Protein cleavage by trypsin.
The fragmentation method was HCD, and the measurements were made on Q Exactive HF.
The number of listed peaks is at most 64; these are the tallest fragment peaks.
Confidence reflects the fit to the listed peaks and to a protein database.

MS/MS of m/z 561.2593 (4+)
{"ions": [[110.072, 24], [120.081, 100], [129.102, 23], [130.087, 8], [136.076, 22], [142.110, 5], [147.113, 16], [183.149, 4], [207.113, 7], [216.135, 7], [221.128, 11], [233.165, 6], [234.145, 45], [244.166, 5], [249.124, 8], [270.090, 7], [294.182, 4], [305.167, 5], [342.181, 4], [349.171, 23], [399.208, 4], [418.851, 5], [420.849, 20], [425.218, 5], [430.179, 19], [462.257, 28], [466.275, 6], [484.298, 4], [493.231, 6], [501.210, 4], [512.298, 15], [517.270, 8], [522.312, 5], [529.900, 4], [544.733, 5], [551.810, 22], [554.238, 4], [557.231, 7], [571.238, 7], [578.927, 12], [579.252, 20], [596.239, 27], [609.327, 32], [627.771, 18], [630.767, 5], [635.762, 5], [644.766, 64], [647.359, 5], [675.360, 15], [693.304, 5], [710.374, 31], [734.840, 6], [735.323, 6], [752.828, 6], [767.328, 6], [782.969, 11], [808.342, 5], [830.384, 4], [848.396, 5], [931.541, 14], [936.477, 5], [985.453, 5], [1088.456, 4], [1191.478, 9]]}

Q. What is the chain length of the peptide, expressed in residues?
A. Residue count: 19.

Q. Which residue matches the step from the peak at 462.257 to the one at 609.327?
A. Gap: 147.070 | Match: phenylalanine (F) | Residue mass: 147.068

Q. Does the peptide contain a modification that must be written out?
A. Yes. To report: deamidation on N17.

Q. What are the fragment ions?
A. imm(H) = 110.072; imm(F) = 120.081; y1-H2O = 129.102; y1-NH3 = 130.087; y1 = 147.113; a2 = 207.113; y2-H2O = 216.135; internal-FT-CO = 221.128; y2 = 234.145; internal-FT = 249.124; y5 2+ = 305.167; internal-PPF = 342.181; y3 = 349.171; b11 3+ = 430.179; y4 = 462.257; b8 2+ = 493.231; b4 = 501.210; y9-H2O 2+ = 517.270; b9 2+ = 544.733; b10 2+ = 596.239; y5 = 609.327; b11-H2O 2+ = 635.762; b11 2+ = 644.766; y6 = 710.374; b14-H2O 2+ = 808.342; b7-H2O = 830.384; b7 = 848.396; y8-H2O = 936.477; b8 = 985.453; b9 = 1088.456; b10 = 1191.478

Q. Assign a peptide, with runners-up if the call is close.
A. FSEHFSIHCCPPFTFLN(deam)SK
Reliability: near certain

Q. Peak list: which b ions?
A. b4, b7, b8, b9, b10 and b11.

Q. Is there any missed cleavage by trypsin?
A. No site was missed.

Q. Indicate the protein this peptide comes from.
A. Myelin-associated oligodendrocyte basic protein (Mobp, Q9D2P8), residues 18 to 36.

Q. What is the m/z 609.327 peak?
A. m/z 609.327 is labelled y5, which refers to the last 5 residues (FLNSK), charge 1+.